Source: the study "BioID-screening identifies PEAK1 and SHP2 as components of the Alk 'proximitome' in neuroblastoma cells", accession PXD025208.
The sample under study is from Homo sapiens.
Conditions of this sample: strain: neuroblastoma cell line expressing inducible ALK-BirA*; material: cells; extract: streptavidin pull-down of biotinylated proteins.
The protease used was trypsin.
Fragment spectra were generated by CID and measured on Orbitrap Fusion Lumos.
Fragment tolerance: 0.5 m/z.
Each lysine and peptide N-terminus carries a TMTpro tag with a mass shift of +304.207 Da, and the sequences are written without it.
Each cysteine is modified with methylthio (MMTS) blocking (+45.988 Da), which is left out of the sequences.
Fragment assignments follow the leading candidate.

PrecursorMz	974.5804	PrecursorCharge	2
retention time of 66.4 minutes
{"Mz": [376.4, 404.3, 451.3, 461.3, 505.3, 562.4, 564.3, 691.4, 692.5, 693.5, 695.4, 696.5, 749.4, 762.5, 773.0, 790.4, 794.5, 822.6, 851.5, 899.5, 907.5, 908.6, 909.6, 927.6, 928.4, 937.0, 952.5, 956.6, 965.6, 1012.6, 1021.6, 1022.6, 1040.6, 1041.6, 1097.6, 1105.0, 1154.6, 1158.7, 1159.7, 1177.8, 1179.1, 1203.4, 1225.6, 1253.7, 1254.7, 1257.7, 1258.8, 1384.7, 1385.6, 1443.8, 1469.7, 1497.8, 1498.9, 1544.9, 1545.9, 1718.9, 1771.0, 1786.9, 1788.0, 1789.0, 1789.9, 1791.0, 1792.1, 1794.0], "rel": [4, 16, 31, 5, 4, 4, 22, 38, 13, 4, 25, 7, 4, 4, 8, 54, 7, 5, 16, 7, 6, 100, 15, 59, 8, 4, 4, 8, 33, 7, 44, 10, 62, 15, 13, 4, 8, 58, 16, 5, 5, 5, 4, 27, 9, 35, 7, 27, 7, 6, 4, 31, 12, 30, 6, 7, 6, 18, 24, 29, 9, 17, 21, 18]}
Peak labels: y1 = 451.3, y2 = 564.3, y3 = 695.4, y4 = 794.5, y5 = 851.5, y6 = 908.6, y7 = 1021.6, y8 = 1158.7, y9 = 1257.7, y11 = 1443.8, y12 = 1544.9, y12^2 = 773.0, b1 = 404.3, b2 = 505.3, b3 = 562.4, b4 = 691.4, b5 = 790.4, b6 = 927.6, b7 = 1040.6, b8 = 1097.6, b9 = 1154.6, b10 = 1253.7, b11 = 1384.7, b12 = 1497.8, b12^2 = 749.4, a1 = 376.4, a5 = 762.5, a6 = 899.5, a7 = 1012.6, parent-18^2 = 965.6, b4 iso1 = 692.5, y3 iso1 = 696.5, y6 iso1 = 909.6, b6 iso1 = 928.4, b7 iso1 = 1041.6, y8 iso1 = 1159.7, b10 iso1 = 1254.7, y9 iso1 = 1258.8, b11 iso1 = 1385.6, b12 iso1 = 1498.9, y12 iso1 = 1545.9
First choice: VTGEVHIGGVMLK (confident, 99%)
PTMs: only the fixed ones; Formula: C75[13C]14H152N18[15N]4O23S; Calculated monoisotopic mass: 1947.1472 Da; Precursor error: -0.5 ppm; Share of listed intensity explained: 80%; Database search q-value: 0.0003; From protein: Fermitin family homolog 2 (FERMT2, Q96AC1); Precursor neutral mass: 1947.146 Da; Order not fixed by the main ion series: none